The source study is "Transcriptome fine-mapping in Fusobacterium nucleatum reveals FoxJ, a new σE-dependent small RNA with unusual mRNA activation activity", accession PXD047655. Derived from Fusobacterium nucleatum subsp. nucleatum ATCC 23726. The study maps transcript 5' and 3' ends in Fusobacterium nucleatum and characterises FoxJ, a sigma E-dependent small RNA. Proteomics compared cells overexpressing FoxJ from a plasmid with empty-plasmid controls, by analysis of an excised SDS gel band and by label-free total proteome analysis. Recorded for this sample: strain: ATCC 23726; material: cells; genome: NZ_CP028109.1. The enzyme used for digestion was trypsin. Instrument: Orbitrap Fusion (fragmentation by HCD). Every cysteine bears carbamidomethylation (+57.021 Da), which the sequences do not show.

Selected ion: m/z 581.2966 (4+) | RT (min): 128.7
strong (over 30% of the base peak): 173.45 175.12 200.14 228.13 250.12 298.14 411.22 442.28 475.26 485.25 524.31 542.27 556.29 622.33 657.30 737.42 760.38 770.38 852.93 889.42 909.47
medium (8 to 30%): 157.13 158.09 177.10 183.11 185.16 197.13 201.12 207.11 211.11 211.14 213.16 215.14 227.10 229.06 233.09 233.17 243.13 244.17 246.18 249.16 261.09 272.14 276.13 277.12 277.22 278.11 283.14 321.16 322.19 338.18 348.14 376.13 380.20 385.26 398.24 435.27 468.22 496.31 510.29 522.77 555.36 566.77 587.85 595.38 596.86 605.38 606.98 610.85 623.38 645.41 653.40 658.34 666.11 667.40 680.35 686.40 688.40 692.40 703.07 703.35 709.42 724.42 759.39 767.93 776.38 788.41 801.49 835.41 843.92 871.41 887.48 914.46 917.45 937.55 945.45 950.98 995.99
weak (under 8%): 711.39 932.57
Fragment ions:
* 175.12 = y1
* 475.26 = y4
* 622.33 = y5
* 759.39 = y6
* 380.20 = y6++
* 945.45 = y8
* 522.77 = y9++
* 658.34 = y11++
* 788.41 = y13++
* 852.93 = y14++
* 909.47 = y15++
* 228.13 = b2
* 158.09 = y1-NH3
* 272.14 = y2-NH3
* 871.41 = y7-NH3
* 843.92 = y14-H2O++
* 211.11 = b2-NH3
* 200.14 = a2
Candidate peptides:
  NLNYIEFLRDVGEHFSVNR	0.99
PTMs: none
Formula: C104H156N30O31
Theoretical neutral mass: 2321.1553 Da
Precursor error: +0.9 ppm
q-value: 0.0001
From protein: Tyrosine--tRNA ligase (tyrS, Q8RH57)